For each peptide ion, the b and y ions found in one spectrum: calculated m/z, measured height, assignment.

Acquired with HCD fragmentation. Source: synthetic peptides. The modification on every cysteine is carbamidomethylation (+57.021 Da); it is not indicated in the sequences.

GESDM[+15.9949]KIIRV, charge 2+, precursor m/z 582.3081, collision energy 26
• 187.071 [16%] b2
• 274.103 [4%] b3
• 274.187 [21%] y2
• 387.271 [20%] y3
• 388.247 [29%] y6++
• 389.130 [5%] b4
• 445.760 [10%] y7++
• 489.276 [100%] y8++
• 500.355 [25%] y4
• 523.769 [35%] b9++
• 536.166 [6%] b5
• 553.797 [9%] y9++
• 628.450 [15%] y5
• 664.261 [5%] b6
• 775.486 [14%] y6
• 777.345 [10%] b7
• 890.429 [9%] b8
• 977.545 [17%] y8

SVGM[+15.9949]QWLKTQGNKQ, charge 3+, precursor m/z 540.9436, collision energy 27
• 147.076 [9%] y1
• 187.108 [31%] b2
• 195.111 [1%] y3++
• 244.129 [4%] b3
• 275.171 [3%] y2
• 287.651 [1%] y5++
• 338.175 [1%] y6++
• 389.214 [1%] y3
• 391.165 [2%] b4
• 402.222 [7%] y7++
• 446.236 [6%] y4
• 458.764 [4%] y8++
• 473.744 [1%] b8++
• 524.268 [1%] b9++
• 551.804 [6%] y9++
• 574.294 [1%] y5
• 588.298 [1%] b10++
• 615.833 [9%] y10++
• 675.342 [5%] y6
• 689.351 [4%] y11++
• 705.302 [1%] b6
• 717.862 [100%] y12++
• 767.396 [1%] y13++
• 803.437 [3%] y7
• 818.387 [1%] b7
• 916.521 [2%] y8
• 946.482 [1%] b8
• 1047.529 [1%] b9
• 1102.600 [1%] y9
• 1230.659 [1%] y10
• 1346.652 [1%] b12

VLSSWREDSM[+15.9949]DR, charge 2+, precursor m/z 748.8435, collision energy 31
• 175.119 [100%] y1
• 213.160 [30%] b2
• 290.146 [7%] y2
• 300.192 [9%] b3
• 462.696 [2%] y7++
• 524.213 [60%] y4
• 555.735 [2%] y8++
• 599.251 [2%] y9++
• 639.240 [8%] y5
• 642.767 [4%] y10++
• 729.404 [7%] b6
• 768.283 [9%] y6
• 858.447 [7%] b7
• 973.474 [91%] b8
• 1060.506 [4%] b9
• 1322.568 [26%] b11

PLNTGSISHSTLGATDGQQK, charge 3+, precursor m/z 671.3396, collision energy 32
• 147.113 [38%] y1
• 211.144 [100%] b2
• 275.171 [28%] y2
• 325.187 [55%] b3
• 403.230 [6%] y3
• 426.235 [13%] b4
• 454.235 [20%] b9++
• 460.251 [74%] y4
• 497.751 [24%] b10++
• 548.275 [12%] b11++
• 553.278 [8%] y11++
• 570.288 [10%] b6
• 575.278 [28%] y5
• 621.807 [17%] y12++
• 633.328 [6%] b13++
• 665.323 [32%] y13++
• 676.326 [31%] y6
• 721.865 [6%] y14++
• 747.363 [24%] y7
• 765.381 [15%] y15++
• 776.884 [11%] b16++
• 793.892 [33%] y16++
• 804.385 [95%] y8
• 805.394 [32%] b17++
• 844.416 [29%] y17++
• 901.437 [77%] y18++
• 917.469 [36%] y9
• 957.979 [34%] y19++
• 1018.516 [26%] y10
• 1105.548 [30%] y11
• 1242.607 [8%] y12
• 1329.639 [15%] y13

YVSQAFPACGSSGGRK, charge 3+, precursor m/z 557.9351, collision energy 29
• 147.113 [8%] y1
• 263.139 [25%] b2
• 324.675 [2%] y7++
• 350.171 [2%] b3
• 404.690 [6%] y8++
• 417.257 [2%] y4
• 440.209 [2%] y9++
• 488.735 [56%] y10++
• 504.289 [5%] y5
• 562.269 [36%] y11++
• 591.321 [3%] y6
• 597.788 [33%] y12++
• 648.342 [11%] y7
• 661.817 [8%] y13++
• 696.335 [7%] b6
• 705.333 [100%] y14++
• 754.867 [9%] y15++
• 763.346 [1%] b15++
• 808.373 [8%] y8
• 879.410 [6%] y9
• 976.463 [51%] y10
• 1123.531 [7%] y11
• 1194.568 [4%] y12

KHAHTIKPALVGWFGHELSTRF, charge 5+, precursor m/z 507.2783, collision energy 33
• 166.086 [25%] y1
• 237.632 [13%] b4++
• 255.637 [1%] y4++
• 266.161 [10%] b2
• 288.156 [5%] b5++
• 322.187 [7%] y2
• 328.863 [2%] b9+++
• 337.198 [8%] b3
• 344.698 [4%] b6++
• 365.186 [1%] y9+++
• 366.557 [12%] b10+++
• 399.580 [1%] b11+++
• 408.746 [4%] b7++
• 423.235 [11%] y3
• 427.212 [4%] y10+++
• 445.230 [56%] y7++
• 473.741 [50%] y8++
• 474.257 [32%] b4
• 492.791 [17%] b9++
• 510.267 [35%] y4
• 547.275 [82%] y9++
• 549.333 [44%] b10++
• 572.967 [1%] y15+++
• 575.305 [4%] b5
• 598.867 [2%] b11++
• 623.351 [36%] y5
• 627.378 [5%] b12++
• 640.315 [17%] y10++
• 653.360 [2%] y17+++
• 668.825 [100%] y11++
• 688.389 [13%] b6
• 718.359 [20%] y12++
• 720.417 [1%] b13++
• 752.394 [34%] y6
• 774.902 [2%] y13++
• 810.420 [2%] y14++
• 816.484 [4%] b7
• 858.946 [3%] y15++
• 889.453 [9%] y7
• 946.474 [26%] y8
• 1093.542 [9%] y9

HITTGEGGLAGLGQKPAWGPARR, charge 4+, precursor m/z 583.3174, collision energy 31
• 175.119 [4%] y1
• 250.159 [1%] y4++
• 251.150 [29%] b2
• 278.669 [1%] y5++
• 320.158 [5%] b6++
• 348.669 [12%] b7++
• 352.198 [3%] b3
• 371.709 [1%] y6++
• 377.180 [13%] b8++
• 408.563 [7%] y11+++
• 433.722 [13%] b9++
• 446.258 [8%] y12+++
• 453.246 [3%] b4
• 455.754 [11%] y8++
• 465.265 [23%] y13+++
• 469.241 [8%] b10++
• 488.944 [41%] y14+++
• 497.751 [5%] b11++
• 499.310 [1%] y4
• 510.267 [5%] b5
• 519.801 [6%] y9++
• 526.639 [7%] y15+++
• 545.646 [4%] y16+++
• 556.331 [1%] y5
• 564.653 [6%] y17+++
• 583.831 [100%] y10++
• 607.667 [1%] y18+++
• 611.320 [1%] b19+++
• 612.341 [64%] y11++
• 626.675 [4%] y19+++
• 639.310 [6%] b6
• 660.357 [6%] y20+++
• 668.883 [16%] y12++
• 694.040 [16%] y21+++
• 696.331 [4%] b7
• 697.394 [92%] y13++
• 731.734 [1%] y22+++
• 732.913 [69%] y14++
• 753.353 [48%] b8
• 789.455 [6%] y15++
• 817.966 [4%] y16++
• 846.476 [11%] y17++
• 866.437 [15%] b9
• 910.501 [2%] y8
• 910.998 [2%] y18++
• 937.474 [3%] b10
• 939.508 [12%] y19++
• 990.032 [2%] y20++
• 994.495 [9%] b11

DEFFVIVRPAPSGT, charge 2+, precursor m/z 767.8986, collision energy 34
• 120.066 [9%] y1
• 245.077 [100%] b2
• 361.172 [30%] y4
• 392.145 [65%] b3
• 529.262 [14%] y6
• 539.214 [19%] b4
• 572.330 [5%] y11++
• 638.282 [12%] b5
• 685.363 [26%] y7
• 784.431 [43%] y8
• 897.515 [72%] y9
• 996.584 [60%] y10
• 1006.536 [11%] b8
• 1143.652 [27%] y11
• 1174.625 [10%] b10

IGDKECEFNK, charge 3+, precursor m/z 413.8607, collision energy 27
• 147.113 [6%] y1
• 171.113 [2%] b2
• 261.156 [6%] y2
• 408.224 [5%] y3
• 416.679 [1%] b7++
• 477.721 [15%] y7++
• 535.235 [8%] y8++
• 537.267 [3%] y4
• 547.235 [1%] b9++
• 563.745 [100%] y9++
• 697.297 [9%] y5
• 826.340 [13%] y6
• 954.435 [1%] y7

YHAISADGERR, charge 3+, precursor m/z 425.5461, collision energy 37
• 166.114 [19%] y2++
• 175.119 [40%] y1
• 259.146 [100%] y4++
• 301.130 [52%] b2
• 316.659 [2%] y5++
• 331.220 [9%] y2
• 352.178 [4%] y6++
• 372.167 [11%] b3
• 395.694 [18%] y7++
• 452.236 [29%] y8++
• 487.754 [54%] y9++
• 517.284 [12%] y4
• 556.284 [3%] y10++
• 572.283 [2%] b5
• 643.320 [3%] b6
• 790.380 [7%] y7

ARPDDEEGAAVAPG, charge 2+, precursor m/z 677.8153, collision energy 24
• 173.092 [100%] y2
• 228.146 [1%] b2
• 244.129 [28%] y3
• 343.198 [1%] y4
• 414.235 [1%] y5
• 435.683 [1%] b8++
• 440.225 [1%] b4
• 471.202 [14%] b9++
• 506.720 [40%] b10++
• 555.252 [1%] b5
• 556.254 [34%] b11++
• 591.773 [18%] b12++
• 640.299 [1%] b13++
• 684.295 [1%] b6
• 813.337 [1%] b7
• 870.359 [1%] b8
• 941.396 [5%] b9
• 1012.433 [20%] b10
• 1111.501 [23%] b11
• 1127.485 [1%] y12
• 1182.539 [66%] b12

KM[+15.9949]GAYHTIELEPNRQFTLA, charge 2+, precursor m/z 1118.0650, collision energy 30
• 203.139 [3%] y2
• 276.138 [5%] b2
• 404.196 [9%] b4
• 567.260 [14%] b5
• 704.318 [22%] b6
• 735.415 [5%] y6
• 805.366 [9%] b7
• 828.912 [4%] b14++
• 834.939 [8%] y14++
• 892.941 [6%] b15++
• 918.450 [9%] b8
• 946.510 [100%] y8
• 966.475 [13%] b16++
• 980.500 [19%] y17++
• 1016.999 [9%] b17++
• 1047.493 [10%] b9
• 1054.017 [18%] y18++
• 1073.541 [17%] b18++
• 1075.553 [29%] y9
• 1160.577 [9%] b10
• 1188.637 [28%] y10
• 1289.620 [15%] b11
• 1317.680 [29%] y11
• 1430.764 [16%] y12
• 1531.812 [12%] y13